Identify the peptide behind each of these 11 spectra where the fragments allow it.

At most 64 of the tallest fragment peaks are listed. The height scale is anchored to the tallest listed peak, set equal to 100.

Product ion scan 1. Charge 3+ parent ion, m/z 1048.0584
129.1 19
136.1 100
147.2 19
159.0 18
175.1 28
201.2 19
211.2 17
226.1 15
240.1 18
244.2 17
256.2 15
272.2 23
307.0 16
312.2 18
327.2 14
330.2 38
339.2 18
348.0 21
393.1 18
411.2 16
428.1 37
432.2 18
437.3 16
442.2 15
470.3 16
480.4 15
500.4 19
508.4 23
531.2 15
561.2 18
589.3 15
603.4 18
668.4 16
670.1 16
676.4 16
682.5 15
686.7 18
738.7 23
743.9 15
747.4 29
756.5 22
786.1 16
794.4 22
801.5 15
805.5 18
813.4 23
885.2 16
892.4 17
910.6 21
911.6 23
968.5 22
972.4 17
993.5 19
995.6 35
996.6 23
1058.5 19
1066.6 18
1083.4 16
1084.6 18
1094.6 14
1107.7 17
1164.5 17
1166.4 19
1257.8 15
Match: unknown
Neutral mass: 3141.153 Da

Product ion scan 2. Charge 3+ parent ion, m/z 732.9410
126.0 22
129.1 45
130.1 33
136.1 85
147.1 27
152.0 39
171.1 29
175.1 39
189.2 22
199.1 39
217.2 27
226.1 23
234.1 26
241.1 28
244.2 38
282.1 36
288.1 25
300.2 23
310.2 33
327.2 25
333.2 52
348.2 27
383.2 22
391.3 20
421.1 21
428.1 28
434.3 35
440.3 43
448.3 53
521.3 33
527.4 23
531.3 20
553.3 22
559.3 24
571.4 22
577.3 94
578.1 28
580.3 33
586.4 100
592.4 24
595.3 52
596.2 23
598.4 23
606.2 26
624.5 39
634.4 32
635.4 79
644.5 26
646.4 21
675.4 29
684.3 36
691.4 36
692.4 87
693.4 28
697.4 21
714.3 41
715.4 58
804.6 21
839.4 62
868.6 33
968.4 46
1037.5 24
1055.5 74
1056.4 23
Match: ESEENET[Phospho]DKSEFDEGSER
How sure: good
Close rivals: ESEENETDKS[Phospho]EFDEGSER, speculative
Too few site-determining ions to place the modification firmly.
Chemical formula: C83H126N23O45P; Error: -0.2 ppm; Organism: Mus musculus; Neutral mass: 2195.801 Da
Peak annotations under the best match:
175.1	y1
391.3	y3
448.3	y4
577.3	y5
692.4	y6
839.4	y7
968.4	y8
1055.5	y9
592.4	y10^2
217.2	b2
559.3	y5-H2O
691.4	y12-H3PO4^2
199.1	b2-H2O
606.2	b10-H2O^2
189.2	a2
578.1	y5 M+1
693.4	y6 M+1
1056.4	y9 M+1

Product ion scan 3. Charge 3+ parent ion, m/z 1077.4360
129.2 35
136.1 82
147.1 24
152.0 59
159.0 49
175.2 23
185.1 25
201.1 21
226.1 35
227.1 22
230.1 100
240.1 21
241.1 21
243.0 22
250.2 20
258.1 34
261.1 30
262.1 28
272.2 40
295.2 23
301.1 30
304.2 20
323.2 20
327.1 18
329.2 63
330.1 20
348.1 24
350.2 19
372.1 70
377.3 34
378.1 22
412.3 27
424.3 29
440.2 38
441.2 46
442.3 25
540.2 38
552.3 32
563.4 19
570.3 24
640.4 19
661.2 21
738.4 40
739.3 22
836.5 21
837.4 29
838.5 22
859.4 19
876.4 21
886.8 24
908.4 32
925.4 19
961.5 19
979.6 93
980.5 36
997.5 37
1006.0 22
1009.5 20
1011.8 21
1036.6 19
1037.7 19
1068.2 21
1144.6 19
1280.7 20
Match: SAAVLEEHAQEDTAQETHLS[Phospho]S[Phospho]PAES[Phospho]PQK
How sure: fair
Close rivals: SAAVLEEHAQEDTAQET[Phospho]HLSS[Phospho]PAES[Phospho]PQK, speculative; SAAVLEEHAQEDTAQET[Phospho]HLS[Phospho]SPAES[Phospho]PQK, speculative
Too few site-determining ions to place the modification firmly.
Organism: Mus musculus; Neutral mass: 3229.286 Da
Peak annotations under the best match:
147.1	y1
372.1	y3
836.5	y7
925.4	y15^2
159.0	b2
230.1	b3
329.2	b4
837.4	b8
908.4	b9
1036.6	b10
1280.7	b12
258.1	y2-NH3
441.2	y4-H3PO4
570.3	y5-H3PO4
738.4	y7-H3PO4
876.4	y15-H3PO4^2
424.3	b5-H2O
301.1	a4

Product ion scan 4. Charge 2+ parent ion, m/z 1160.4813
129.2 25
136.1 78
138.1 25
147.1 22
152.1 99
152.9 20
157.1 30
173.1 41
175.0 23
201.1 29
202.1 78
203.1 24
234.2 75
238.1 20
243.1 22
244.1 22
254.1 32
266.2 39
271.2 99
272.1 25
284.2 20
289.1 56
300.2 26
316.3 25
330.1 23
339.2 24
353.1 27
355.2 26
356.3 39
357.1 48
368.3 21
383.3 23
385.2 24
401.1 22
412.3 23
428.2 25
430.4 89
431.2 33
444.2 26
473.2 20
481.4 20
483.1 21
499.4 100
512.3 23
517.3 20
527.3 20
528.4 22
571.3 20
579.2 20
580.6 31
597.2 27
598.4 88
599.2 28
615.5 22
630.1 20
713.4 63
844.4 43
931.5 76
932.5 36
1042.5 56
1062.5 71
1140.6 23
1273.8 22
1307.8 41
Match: SNSLDDSTEDVQSMDVS[Phospho]PVSK
How sure: firm
Chemical formula: C89H147N24O44PS; Error: +0.8 ppm; Organism: Mus musculus; Neutral mass: 2318.948 Da
Peak annotations:
147.1	y1
234.2	y2
430.4	y4
597.2	y5
202.1	b2
289.1	b3
517.3	b5
129.2	y1-H2O
412.3	y4-H2O
598.4	y6-H3PO4
713.4	y7-H3PO4
844.4	y8-H3PO4
1273.8	y12-H3PO4
271.2	b3-H2O
385.2	b4-NH3
499.4	y5-H3PO4 or b5-H2O
579.2	y5-H2O or y10^2
931.5	y9-H3PO4 or b9-H2O
431.2	y4 M+1
599.2	y6-H3PO4 M+1

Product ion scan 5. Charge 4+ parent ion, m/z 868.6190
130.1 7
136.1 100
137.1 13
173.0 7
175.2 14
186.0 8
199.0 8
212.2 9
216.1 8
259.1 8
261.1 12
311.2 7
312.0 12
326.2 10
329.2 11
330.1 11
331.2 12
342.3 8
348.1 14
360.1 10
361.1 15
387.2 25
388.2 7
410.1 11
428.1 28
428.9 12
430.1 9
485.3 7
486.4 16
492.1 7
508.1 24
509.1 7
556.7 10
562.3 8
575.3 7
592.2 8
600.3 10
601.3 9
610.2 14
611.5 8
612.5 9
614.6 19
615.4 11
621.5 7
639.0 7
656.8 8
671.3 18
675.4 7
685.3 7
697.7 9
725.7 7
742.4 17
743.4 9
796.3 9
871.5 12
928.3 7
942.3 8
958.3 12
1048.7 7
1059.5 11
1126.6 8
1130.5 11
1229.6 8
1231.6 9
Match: unknown
Neutral mass: 3470.447 Da

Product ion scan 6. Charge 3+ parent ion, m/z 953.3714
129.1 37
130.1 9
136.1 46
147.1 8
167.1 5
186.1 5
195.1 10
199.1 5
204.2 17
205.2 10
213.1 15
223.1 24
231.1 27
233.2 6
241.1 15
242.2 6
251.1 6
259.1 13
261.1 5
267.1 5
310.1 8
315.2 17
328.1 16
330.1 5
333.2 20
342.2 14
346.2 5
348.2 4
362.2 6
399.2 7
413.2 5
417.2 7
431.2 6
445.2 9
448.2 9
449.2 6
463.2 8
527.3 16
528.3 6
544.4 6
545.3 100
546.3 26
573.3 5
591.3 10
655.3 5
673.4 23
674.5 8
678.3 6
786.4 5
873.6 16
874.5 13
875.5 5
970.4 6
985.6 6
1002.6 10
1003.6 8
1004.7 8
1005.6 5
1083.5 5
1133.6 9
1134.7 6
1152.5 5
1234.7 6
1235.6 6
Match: EESYES[Phospho]S[Phospho]GEHESLTMESLKPDEGK
How sure: speculative
Close rivals: EESYES[Phospho]SGEHES[Phospho]LTMESLKPDEGK, speculative; EESYESS[Phospho]GEHES[Phospho]LTMESLKPDEGK, speculative; EES[Phospho]YES[Phospho]SGEHESLTMESLKPDEGK, speculative
Too few site-determining ions to place the modification firmly.
Neutral mass: 2857.092 Da
Peak annotations under the best match:
147.1	y1
204.2	y2
333.2	y3
167.1	y3^2
448.2	y4
545.3	y5
673.4	y6
786.4	y7
873.6	y8
1002.6	y9
1133.6	y10
1234.7	y11
259.1	b2
346.2	b3
129.1	y1-H2O
186.1	y2-H2O
315.2	y3-H2O
431.2	y4-NH3
527.3	y5-H2O
655.3	y6-H2O
985.6	y9-NH3
241.1	b2-H2O
328.1	b3-H2O
231.1	a2
136.1	immonium Y
546.3	y5 M+1
1003.6	y9 M+1
1134.7	y10 M+1
1235.6	y11 M+1

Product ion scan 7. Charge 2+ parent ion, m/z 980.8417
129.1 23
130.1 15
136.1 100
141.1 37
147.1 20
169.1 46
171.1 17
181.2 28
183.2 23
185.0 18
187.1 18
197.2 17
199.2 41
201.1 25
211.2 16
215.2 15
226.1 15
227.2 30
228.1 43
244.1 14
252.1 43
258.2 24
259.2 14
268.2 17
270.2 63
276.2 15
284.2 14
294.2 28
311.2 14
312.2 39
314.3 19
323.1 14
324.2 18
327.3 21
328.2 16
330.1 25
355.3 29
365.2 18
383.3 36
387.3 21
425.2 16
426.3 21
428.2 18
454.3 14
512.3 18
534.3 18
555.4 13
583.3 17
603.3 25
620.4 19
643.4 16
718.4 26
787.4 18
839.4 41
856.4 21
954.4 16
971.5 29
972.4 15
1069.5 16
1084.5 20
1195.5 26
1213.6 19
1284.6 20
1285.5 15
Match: APTLAELDS[Phospho]S[Phospho]DS[Phospho]EEEK
How sure: firm
Chemical formula: C70H116N17O42P3; Error: +0.6 ppm; Organism: Mus musculus; Neutral mass: 1959.669 Da
Peak annotations:
147.1	y1
276.2	y2
534.3	y4
169.1	b2
270.2	b3
383.3	b4
454.3	b5
583.3	b6
129.1	y1-H2O
258.2	y2-H2O
387.3	y3-H2O
603.3	y5-H3PO4
718.4	y6-H3PO4
252.1	b3-H2O
365.2	b4-H2O
141.1	a2
355.3	a4
426.3	a5
555.4	a6

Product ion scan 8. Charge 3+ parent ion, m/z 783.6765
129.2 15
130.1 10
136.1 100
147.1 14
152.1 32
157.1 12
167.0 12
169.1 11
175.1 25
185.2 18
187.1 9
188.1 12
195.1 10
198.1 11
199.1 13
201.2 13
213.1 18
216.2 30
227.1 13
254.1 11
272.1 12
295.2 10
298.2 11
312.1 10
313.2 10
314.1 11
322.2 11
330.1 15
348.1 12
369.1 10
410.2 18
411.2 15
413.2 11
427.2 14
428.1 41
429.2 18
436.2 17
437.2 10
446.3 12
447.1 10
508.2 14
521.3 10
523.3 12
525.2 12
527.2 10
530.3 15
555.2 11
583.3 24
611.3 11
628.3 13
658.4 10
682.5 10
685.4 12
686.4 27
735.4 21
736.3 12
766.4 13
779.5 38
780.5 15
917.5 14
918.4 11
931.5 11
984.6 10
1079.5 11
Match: unassigned
Neutral mass: 2348.008 Da

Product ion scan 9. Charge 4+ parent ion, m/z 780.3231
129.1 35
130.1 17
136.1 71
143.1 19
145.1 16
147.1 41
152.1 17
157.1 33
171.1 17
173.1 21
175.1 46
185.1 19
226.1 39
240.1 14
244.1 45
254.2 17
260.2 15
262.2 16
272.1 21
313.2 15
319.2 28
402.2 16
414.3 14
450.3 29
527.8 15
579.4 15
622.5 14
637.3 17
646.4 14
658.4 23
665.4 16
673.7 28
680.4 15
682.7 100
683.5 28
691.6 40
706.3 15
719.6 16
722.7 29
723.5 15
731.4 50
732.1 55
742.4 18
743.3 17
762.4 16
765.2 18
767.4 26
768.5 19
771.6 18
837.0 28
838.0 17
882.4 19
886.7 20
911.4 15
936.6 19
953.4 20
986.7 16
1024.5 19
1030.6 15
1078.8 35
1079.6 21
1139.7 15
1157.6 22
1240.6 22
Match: SSSSTTASSS[Phospho]PSTVVHSAHSEAADSTEMGDK
How sure: tentative
Close rivals: SSSSTTAS[Phospho]SSPSTVVHSAHSEAADSTEMGDK, speculative; SSSS[Phospho]TTASSSPSTVVHSAHSEAADSTEMGDK, speculative; SSSSTTASS[Phospho]SPSTVVHSAHSEAADSTEMGDK, speculative
Too few site-determining ions to place the modification firmly.
Neutral mass: 3117.263 Da
Peak annotations under the best match:
319.2	y3
579.4	y5
680.4	y6
767.4	y7
882.4	y8
953.4	y9
1024.5	y10
1240.6	y12
837.0	y16^2
886.7	y17^2
986.7	y19^2
1078.8	y21^2
719.6	y21^3
175.1	b2
129.1	y1-H2O
157.1	b2-H2O
147.1	y1 or a2
244.1	b3-H2O or y2-H2O
262.2	y2 or b3
450.3	y4 or b5

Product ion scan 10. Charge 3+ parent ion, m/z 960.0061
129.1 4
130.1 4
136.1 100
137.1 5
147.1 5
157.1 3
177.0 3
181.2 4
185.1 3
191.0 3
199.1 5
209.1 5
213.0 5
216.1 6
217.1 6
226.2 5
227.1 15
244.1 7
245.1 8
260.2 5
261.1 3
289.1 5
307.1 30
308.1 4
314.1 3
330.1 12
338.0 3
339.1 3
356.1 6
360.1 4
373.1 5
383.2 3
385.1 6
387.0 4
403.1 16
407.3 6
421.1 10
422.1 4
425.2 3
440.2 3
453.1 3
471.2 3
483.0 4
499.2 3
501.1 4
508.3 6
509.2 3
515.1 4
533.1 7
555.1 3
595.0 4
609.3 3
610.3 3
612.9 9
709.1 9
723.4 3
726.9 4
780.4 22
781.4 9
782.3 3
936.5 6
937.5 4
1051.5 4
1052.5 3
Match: NEEDS[Phospho]EGSS[Phospho]DEDEDEDGVGNTTFLK
How sure: tentative
Close rivals: NEEDS[Phospho]EGS[Phospho]SDEDEDEDGVGNTTFLK, tentative; NEEDSEGS[Phospho]S[Phospho]DEDEDEDGVGNTTFLK, speculative
Too few site-determining ions to place the modification firmly.
Organism: Mus musculus; Neutral mass: 2876.996 Da
Peak annotations under the best match:
147.1	y1
260.2	y2
407.3	y3
508.3	y4
609.3	y5
723.4	y6
780.4	y7
936.5	y9
1051.5	y10
244.1	b2
373.1	b3
421.1	b7^2
129.1	y1-H2O
227.1	b2-NH3
356.1	b3-NH3
216.1	a2
509.2	y4 M+1
781.4	y7 M+1
937.5	y9 M+1
1052.5	y10 M+1

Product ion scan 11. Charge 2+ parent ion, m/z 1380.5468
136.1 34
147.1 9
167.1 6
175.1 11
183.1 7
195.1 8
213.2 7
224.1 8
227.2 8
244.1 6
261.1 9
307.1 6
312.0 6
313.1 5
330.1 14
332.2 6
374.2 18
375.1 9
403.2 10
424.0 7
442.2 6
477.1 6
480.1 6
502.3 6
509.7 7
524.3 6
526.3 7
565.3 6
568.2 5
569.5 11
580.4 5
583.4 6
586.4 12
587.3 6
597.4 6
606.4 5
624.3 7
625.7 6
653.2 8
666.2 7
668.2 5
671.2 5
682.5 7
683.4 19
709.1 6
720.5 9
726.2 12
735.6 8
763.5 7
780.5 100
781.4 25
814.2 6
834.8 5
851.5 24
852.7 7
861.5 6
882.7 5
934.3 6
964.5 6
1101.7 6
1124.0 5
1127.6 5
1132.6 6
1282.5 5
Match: WESHGES[Phospho]SS[Phospho]ELDEYLAPPPDAQR
How sure: speculative
Close rivals: WESHGESS[Phospho]S[Phospho]ELDEYLAPPPDAQR, speculative; WESHGES[Phospho]S[Phospho]SELDEYLAPPPDAQR, speculative
Too few site-determining ions to place the modification firmly.
Organism: Mus musculus; Neutral mass: 2759.079 Da
Peak annotations under the best match:
175.1	y1
374.2	y3
586.4	y5
683.4	y6
780.5	y7
851.5	y8
964.5	y9
1127.6	y10
403.2	b3
597.4	b5
726.2	b6
568.2	y5-H2O
763.5	y7-NH3
136.1	immonium Y
781.4	y7 M+1

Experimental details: Source species: Mus musculus. Acquired on Orbitrap Fusion Lumos. MS2 resolution: low (0.5 m/z tolerance).